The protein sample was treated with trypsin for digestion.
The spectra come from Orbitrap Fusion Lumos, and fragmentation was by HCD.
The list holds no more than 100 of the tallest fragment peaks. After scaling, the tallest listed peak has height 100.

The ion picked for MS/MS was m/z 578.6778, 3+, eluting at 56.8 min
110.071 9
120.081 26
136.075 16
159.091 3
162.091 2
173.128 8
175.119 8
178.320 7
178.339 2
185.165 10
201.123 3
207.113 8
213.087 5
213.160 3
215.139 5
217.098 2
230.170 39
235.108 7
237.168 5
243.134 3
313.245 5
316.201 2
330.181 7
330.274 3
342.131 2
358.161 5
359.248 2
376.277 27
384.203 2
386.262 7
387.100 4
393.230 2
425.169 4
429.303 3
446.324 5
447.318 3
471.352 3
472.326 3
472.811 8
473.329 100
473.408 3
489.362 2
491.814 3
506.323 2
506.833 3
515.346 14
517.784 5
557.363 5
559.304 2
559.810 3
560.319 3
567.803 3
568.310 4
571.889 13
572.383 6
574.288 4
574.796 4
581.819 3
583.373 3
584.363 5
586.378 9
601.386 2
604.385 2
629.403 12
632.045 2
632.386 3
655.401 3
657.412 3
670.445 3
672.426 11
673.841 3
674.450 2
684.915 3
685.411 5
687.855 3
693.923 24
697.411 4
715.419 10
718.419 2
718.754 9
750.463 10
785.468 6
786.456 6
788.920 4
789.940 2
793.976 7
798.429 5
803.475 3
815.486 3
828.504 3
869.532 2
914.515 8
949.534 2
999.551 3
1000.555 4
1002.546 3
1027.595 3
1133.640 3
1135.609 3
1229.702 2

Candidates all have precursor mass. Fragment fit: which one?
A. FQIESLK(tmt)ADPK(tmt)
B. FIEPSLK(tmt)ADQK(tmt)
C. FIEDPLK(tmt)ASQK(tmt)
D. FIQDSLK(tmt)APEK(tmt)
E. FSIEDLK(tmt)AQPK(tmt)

FSIEDLK(tmt)AQPK(tmt), labeled E. Looking at matched b and y ions, we get 4 for A, 3 for B, 2 for C, 4 for D and 13 for E.

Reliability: secure, 99%
Labelled peaks: 473.329 y(2); 230.170 cleaved tag; 376.277 y(1); 120.081 F immonium; 693.923 y(8)²⁺; 515.346 y(5)²⁺; 571.889 y(6)²⁺; 629.403 y(7)²⁺; 672.426 y(4); 750.463 y(9)²⁺; 715.419 internal EDLK(tmt); 586.378 internal DLK(tmt); 207.113 a(2); 173.128 internal SI-CO; 330.181 b(3)-H2O; 235.108 b(2); 793.976 y(10)²⁺; 785.468 y(10)-NH3²⁺; 584.363 y(3)-NH3; 237.168 y(2)²⁺; 215.139 internal IE-CO; 685.411 y(8)-NH3²⁺; 358.161 internal IED; 557.363 internal K(tmt)AQ; 684.915 y(8)-H2O²⁺; 243.134 internal IE; 471.352 internal LK(tmt); 201.123 internal SI; 657.412 internal DLK(tmt)A; 670.445 internal LK(tmt)AQ; 429.303 internal K(tmt)A; 506.833 y(5)-NH3²⁺; 583.373 y(3)-H2O; 655.401 y(4)-NH3; 1133.640 b(8); 217.098 b(2)-H2O; 601.386 y(3); 359.248 y(1)-NH3